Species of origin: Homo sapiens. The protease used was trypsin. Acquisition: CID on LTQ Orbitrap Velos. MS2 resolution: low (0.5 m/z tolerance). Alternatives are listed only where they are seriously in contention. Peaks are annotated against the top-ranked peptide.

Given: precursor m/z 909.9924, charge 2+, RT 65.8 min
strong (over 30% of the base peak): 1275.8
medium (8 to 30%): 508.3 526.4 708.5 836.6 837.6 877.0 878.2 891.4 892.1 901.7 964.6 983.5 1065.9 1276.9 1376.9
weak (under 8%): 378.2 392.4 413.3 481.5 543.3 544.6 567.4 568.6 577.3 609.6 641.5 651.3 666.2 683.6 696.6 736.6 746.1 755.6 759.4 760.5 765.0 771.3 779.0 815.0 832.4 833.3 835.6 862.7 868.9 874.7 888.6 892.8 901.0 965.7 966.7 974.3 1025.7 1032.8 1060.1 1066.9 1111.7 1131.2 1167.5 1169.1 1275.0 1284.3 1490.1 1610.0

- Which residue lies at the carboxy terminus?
  Residue: leucine or isoleucine (L/I).

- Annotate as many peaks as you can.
  1275.8 -> y13, 1276.9 -> y13 isotope, 964.6 -> y10, 836.6 -> y8, 708.5 -> y7, 1376.9 -> y14, 526.4 -> b5-H2O, 1065.9 -> y11, 983.5 -> b10, 544.6 -> b5, 1066.9 -> y11 isotope, 1490.1 -> y15, 1111.7 -> b11, 641.5 -> b6

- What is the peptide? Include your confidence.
  ELSLTPITGAKPSATGYL (confidence 99%)

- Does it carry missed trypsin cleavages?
  The peptide contains none.

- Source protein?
  Protein Wiz (WIZ, O95785), residues 1333 to 1350.